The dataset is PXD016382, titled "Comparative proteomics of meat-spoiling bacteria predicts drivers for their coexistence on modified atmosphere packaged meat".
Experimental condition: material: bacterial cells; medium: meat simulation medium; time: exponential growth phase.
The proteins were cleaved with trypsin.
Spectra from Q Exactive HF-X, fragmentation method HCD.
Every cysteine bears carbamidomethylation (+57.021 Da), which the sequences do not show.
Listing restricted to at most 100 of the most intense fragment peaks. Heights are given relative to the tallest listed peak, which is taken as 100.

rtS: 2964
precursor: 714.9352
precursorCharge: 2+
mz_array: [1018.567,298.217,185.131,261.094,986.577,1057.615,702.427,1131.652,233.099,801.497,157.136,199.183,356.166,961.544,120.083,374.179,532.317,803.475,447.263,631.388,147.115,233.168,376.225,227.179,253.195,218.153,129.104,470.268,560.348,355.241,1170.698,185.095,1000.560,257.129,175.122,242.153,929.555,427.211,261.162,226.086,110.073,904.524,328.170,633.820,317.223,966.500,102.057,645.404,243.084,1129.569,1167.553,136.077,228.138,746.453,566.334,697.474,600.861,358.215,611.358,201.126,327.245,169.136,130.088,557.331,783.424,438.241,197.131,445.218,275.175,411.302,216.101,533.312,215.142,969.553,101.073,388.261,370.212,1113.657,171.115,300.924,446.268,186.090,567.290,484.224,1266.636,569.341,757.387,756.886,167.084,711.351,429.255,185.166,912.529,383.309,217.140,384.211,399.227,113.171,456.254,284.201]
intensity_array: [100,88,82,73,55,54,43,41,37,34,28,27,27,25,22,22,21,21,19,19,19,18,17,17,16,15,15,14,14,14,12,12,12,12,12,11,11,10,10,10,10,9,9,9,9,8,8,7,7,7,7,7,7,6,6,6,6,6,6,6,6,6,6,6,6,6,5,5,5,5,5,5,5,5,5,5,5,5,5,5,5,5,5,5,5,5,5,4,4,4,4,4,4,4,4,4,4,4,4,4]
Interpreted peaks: 1018.567 -> y12, 298.217 -> b3, 185.131 -> b2, 1131.652 -> y13, 157.136 -> a2, 961.544 -> y11, 532.317 -> y6, 803.475 -> y9, 147.115 -> y1, 218.153 -> y2, 129.104 -> y1-H2O, 1000.560 -> y12-H2O, 242.153 -> int(AVA), 904.524 -> y10, 317.223 -> y3, 645.404 -> y7, 228.138 -> int(IGG), 746.453 -> y8, 566.334 -> y13 2+, 201.126 -> y2-NH3, 130.088 -> y1-NH3, 557.331 -> y13-H2O 2+, 411.302 -> b4, 216.101 -> int(GGT), 388.261 -> y4, 383.309 -> a4, 284.201 -> int(IIG)
Potential peptides: {"ALIIGGTGTIGSAVAK": "99%"}
PTMs: none
Share of listed intensity explained: 39%
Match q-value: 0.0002
Stretches of unproven order: A1-L2, G11-S12
Probably mixed in: EMIAGQVAALATQK, charge 2, m/z 715.90; its peaks: 261.094 -> b2, 275.175 -> y2, 374.179 -> b3, 376.225 -> y3, 445.218 -> b4, 447.263 -> y4, 560.348 -> y5, 631.388 -> y6, 702.427 -> y7, 801.497 -> y8, 929.555 -> y9, 986.577 -> y10, 1057.615 -> y11, 1170.698 -> y12